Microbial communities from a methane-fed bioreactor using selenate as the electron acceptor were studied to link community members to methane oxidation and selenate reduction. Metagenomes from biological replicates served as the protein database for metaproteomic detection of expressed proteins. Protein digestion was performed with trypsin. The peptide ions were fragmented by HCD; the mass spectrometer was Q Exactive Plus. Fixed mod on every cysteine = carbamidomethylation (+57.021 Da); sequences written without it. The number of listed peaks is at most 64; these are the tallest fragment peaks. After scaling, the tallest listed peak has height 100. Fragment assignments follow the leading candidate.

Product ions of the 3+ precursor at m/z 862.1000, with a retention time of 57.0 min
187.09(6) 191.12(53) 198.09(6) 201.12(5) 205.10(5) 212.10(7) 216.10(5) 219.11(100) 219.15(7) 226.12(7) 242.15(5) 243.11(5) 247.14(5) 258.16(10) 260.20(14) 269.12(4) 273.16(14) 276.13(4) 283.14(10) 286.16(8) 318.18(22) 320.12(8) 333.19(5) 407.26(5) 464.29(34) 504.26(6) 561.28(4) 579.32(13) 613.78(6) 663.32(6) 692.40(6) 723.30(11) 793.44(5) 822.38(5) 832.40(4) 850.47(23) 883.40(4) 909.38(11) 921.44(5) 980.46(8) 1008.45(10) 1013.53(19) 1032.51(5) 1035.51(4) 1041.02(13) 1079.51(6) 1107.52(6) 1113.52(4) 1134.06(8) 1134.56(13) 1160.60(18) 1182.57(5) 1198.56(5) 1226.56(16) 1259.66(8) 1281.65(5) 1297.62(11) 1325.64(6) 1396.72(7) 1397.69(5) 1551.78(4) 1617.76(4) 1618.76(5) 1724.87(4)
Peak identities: no ion series assigned
Sequences that fit: no confident match